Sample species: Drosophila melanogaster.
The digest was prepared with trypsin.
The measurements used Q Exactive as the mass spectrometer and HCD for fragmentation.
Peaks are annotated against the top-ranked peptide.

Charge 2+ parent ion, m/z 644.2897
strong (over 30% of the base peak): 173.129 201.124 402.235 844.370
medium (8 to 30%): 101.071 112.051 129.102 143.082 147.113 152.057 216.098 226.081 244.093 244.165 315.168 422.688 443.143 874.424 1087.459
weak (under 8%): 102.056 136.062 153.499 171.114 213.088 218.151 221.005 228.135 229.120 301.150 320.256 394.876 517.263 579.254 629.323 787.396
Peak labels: imm E (102.056) | y1-H2O (129.102) | y1 (147.113) | a2 (173.129) | b2 (201.124) | int. PD (213.088) | int. NE-CO (216.098) | y2 (218.151) | int. NE-H2O (226.081) | int. LN (228.135) | int. NE (244.093) | b3 (315.168) | y4 (402.235) | y8^2+ (422.688) | int. PDDD (443.143) | y5 (517.263) | y8 (844.370) | y10 (1087.459)
Proposed peptide: SLNEPDDDPSAK
Probability: 99%
Alternatives: nothing close
Modified residues: none; Molecular formula: C52H82N14O24; Monoisotopic mass: 1286.5626 Da; Precursor mass error: +1.7 ppm; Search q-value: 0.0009; Precursor neutral mass: 1286.565 Da